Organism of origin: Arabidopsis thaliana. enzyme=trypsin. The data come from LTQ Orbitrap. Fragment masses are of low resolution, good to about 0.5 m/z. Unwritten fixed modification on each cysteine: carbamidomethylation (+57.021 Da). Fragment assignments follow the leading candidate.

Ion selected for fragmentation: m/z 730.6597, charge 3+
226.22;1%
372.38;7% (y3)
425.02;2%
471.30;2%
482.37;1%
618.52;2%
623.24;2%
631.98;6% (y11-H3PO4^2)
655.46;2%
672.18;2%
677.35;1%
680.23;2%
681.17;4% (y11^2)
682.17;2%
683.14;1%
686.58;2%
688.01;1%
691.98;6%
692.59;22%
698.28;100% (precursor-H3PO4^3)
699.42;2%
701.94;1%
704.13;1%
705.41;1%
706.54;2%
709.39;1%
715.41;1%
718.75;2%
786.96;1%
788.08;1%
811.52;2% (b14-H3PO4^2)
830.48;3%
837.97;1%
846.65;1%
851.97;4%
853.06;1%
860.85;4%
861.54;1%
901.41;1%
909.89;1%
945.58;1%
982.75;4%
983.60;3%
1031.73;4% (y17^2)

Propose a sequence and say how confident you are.
* KPVYNLDDS(ph)DDDDFVPKK	99%